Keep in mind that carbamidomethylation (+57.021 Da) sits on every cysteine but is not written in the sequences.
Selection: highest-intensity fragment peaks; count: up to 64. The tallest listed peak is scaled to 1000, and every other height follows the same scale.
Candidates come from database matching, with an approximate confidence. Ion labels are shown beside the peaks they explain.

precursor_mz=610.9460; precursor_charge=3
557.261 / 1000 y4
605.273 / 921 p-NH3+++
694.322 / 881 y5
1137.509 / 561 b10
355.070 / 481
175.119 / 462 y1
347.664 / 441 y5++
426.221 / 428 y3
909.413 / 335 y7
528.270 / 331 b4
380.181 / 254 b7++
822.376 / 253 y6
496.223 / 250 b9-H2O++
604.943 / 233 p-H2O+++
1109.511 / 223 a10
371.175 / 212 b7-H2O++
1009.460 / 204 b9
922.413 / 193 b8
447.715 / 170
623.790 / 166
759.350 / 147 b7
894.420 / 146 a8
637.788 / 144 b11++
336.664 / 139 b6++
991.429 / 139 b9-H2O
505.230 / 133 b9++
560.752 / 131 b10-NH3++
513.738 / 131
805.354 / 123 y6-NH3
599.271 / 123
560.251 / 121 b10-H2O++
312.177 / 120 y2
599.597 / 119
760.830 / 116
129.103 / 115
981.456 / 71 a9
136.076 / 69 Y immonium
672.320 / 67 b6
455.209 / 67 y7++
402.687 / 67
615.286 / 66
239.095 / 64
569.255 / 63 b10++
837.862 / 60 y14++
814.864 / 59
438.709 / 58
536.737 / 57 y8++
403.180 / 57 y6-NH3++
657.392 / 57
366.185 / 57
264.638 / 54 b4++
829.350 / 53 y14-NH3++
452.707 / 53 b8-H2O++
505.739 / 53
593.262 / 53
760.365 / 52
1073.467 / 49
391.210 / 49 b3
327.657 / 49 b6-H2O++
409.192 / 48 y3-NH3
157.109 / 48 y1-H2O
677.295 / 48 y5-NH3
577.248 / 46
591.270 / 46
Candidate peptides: {"RFSHSGSYSQHMNHR": "high, 99%"}
Modified residues: none | Theoretical neutral mass: 1829.8128 Da | Cleavages seen: 12 of 14 | Precursor neutral mass: 1829.816 Da | Order taken from the database: F2-S3, S5-G6

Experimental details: The sample originates from Homo sapiens. Sample details: strain: U2OS; treatment: hydroxyurea; time: 2 h; extract: His10-SUMO-2 conjugate purification (denaturing). Digested with trypsin. Acquired with HCD fragmentation.